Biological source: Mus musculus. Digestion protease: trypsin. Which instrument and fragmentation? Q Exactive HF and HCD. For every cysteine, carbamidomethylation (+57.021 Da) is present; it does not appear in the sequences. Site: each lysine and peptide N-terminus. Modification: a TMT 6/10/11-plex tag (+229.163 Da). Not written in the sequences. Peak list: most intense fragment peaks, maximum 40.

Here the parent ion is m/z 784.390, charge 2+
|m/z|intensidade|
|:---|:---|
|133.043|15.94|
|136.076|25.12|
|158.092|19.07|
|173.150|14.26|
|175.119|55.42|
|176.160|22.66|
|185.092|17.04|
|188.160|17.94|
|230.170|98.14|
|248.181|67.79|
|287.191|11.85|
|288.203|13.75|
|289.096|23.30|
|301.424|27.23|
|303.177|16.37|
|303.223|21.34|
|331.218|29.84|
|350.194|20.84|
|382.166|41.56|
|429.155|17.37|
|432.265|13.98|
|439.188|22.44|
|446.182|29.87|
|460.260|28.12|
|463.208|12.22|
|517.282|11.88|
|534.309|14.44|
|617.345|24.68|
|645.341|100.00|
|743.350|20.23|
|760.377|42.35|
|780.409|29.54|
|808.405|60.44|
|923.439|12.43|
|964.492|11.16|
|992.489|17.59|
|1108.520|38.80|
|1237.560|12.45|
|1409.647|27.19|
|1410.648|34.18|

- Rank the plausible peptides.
  TEGQYPSICQR 99%

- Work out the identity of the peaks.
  {"645.341": "b4", "230.170": "cleaved tag", "808.405": "b5", "175.119": "y1", "760.377": "y6", "1108.520": "y9", "446.182": "y3-NH3", "331.218": "b1", "780.409": "a5", "460.260": "b2", "136.076": "imm. Y", "617.345": "a4", "289.096": "internal CQ", "303.223": "a1", "743.350": "y6-NH3", "158.092": "y1-NH3", "992.489": "b7", "185.092": "internal PS", "303.177": "y2", "133.043": "imm. C(cam)", "432.265": "a2", "1237.560": "y10", "923.439": "y7", "463.208": "y3", "517.282": "b3", "964.492": "a7"}